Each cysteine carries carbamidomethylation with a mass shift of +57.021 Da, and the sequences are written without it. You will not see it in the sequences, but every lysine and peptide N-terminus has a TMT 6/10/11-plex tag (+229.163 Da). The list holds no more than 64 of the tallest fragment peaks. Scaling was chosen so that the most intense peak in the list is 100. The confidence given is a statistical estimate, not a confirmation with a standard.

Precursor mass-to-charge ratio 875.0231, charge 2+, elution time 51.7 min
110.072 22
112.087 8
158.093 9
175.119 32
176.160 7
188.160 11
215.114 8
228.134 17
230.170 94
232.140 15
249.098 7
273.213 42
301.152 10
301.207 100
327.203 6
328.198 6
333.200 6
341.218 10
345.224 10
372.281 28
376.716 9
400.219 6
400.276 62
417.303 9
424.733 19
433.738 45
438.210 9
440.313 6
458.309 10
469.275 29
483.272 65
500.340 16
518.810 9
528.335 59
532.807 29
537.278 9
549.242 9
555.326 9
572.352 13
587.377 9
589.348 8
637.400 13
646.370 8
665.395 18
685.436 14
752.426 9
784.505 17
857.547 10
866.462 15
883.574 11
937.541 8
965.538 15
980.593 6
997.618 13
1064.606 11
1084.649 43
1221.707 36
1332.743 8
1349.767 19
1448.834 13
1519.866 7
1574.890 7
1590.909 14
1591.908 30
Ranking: {"AVQHSNVVINLIGR": "99%"}
PTMs: only the fixed ones; Formula: C74[13C]4H134N23[15N]O21; Error: +3.2 ppm; Share of listed intensity explained: 79%; Bond coverage: 13 of 13; Protein's organism: Mus musculus; Measured neutral mass: 1748.032 Da; Residues whose order the peaks leave open: none
Peak identities:
110.072: imm(H)
112.087: imm(R-NH3)
158.093: y1-NH3
175.119: y1
215.114: y2-NH3
228.134: internal-VQ
230.170: intact tag
232.140: y2
273.213: a1
301.152: internal-SNV
301.207: b1
327.203: internal-VIN
328.198: y3-NH3
341.218: internal-INL
345.224: y3
372.281: a2
400.219: internal-SNVV
400.276: b2
438.210: internal-HSNV
458.309: y4
483.272: b7^2
500.340: a3
528.335: b3
532.807: b8^2
555.326: y5-NH3
572.352: y5
589.348: b9^2
637.400: a4
646.370: b10^2
665.395: b4
685.436: y6
752.426: b5
784.505: y7
866.462: b6
883.574: y8
937.541: a7
965.538: b7
980.593: y9-NH3
997.618: y9
1064.606: b8
1084.649: y10
1221.707: y11
1332.743: y12-NH3
1349.767: y12
1448.834: y13

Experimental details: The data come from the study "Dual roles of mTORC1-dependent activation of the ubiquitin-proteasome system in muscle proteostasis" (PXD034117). Sample from Mus musculus. The sample: material: skeletal muscle. Digest: trypsin. Mass spectrometer used: Q Exactive HF.